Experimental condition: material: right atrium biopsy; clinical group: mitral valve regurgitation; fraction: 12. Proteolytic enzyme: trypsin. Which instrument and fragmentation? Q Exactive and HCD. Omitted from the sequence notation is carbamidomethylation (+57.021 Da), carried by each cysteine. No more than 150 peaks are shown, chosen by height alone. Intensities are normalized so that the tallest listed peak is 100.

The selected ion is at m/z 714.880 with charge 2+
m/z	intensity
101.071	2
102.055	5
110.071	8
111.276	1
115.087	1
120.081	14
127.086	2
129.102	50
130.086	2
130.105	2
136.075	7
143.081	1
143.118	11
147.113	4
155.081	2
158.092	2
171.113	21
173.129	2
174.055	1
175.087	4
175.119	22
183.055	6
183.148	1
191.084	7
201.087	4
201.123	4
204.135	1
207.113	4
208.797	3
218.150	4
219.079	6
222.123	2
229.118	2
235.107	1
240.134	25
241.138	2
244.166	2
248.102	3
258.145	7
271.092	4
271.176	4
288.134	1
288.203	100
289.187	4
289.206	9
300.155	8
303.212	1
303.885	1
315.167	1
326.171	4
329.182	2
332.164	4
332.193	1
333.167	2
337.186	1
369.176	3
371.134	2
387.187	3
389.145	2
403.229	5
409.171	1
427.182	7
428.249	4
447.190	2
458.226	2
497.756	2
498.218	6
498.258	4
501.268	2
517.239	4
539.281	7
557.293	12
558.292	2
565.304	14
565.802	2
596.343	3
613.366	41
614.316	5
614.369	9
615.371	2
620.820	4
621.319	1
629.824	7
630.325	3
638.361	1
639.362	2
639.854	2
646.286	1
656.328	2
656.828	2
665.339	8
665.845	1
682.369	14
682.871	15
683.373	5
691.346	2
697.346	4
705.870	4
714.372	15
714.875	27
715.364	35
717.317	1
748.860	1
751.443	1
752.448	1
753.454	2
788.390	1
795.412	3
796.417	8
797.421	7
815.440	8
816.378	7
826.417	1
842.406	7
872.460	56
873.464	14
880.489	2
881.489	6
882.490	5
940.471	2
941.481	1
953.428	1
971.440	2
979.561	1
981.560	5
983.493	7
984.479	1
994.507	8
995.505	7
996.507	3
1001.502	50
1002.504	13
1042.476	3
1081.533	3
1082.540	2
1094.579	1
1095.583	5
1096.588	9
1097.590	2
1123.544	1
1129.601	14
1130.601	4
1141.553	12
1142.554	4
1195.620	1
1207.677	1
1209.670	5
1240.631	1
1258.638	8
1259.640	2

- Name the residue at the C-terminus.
  R (arginine).

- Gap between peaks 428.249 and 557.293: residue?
  Difference 129.044, in line with glutamate (E) (residue mass 129.043).

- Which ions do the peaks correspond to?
  y(1) +R (175.119), y(2) +I (288.203), y(3) +D (403.229), y(5) +PL (613.366), y(6) +W[+15.9949] (815.440), y(7) +G (872.460), y(8) +E (1001.502), y(9) +K (1129.601), y(9)²⁺ (565.304), y(10) +E (1258.638), y(10)²⁺ (629.824), y(11)²⁺ +A (665.339), b(2) +VA (171.113), b(3) +E (300.155), b(4) +K (428.249), b(5) +E (557.293), b(6) +G (614.316), b(10) (1141.553), y(1)-NH3 (158.092), y(2)-NH3 (271.176), y(5)-NH3 (596.343), y(8)-H2O (983.493), y(8)-NH3 (984.479), y(10)-H2O (1240.631), y(10)-H2O²⁺ (620.820), b(5)-H2O (539.281), b(10)-H2O (1123.544), a(2) (143.118), p-H2O²⁺ (705.870), p²⁺ (714.875), internal-AE (201.087), internal-LD-CO (201.123), internal-LD (229.118), internal-EK-H2O (240.134), internal-EK (258.145), internal-KEG (315.167), internal-PLD (326.171), internal-AEK (329.182), internal-EKE-H2O (369.176), internal-EGW[+15.9949]-H2O (371.134), internal-EKE (387.187), internal-EGW[+15.9949] (389.145), internal-AEKE (458.226), internal-KEGW[+15.9949] (517.239), E immonium (102.055), internal-EK-H2O+i (241.138), y(2)+i (289.206), b(5)+i (558.292), y(9)²⁺+i (565.802), y(5)+i (614.369), y(5)+2i (615.371), y(10)-H2O²⁺+i (621.319), y(10)²⁺+i (630.325), y(11)²⁺+i (665.845), y(7)+i (873.464), y(8)+i (1002.504), y(9)+i (1130.601), b(10)+i (1142.554), y(10)+i (1259.640)

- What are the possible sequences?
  {"VAEKEGW[+15.9949]PLDIR": "90%"}

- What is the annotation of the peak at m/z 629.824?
  What appears at m/z 629.824 is y(10)²⁺, namely the last 10 residues (EKEGWPLDIR), charge 2+.

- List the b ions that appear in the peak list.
  b2, b3, b4, b5, b6 and b10.

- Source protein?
  Aconitate hydratase, mitochondrial (ACO2, Q99798), residues 367 to 378.

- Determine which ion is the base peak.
  m/z 288.203 is due to y(2), that is, the last 2 residues (IR), charge 1+.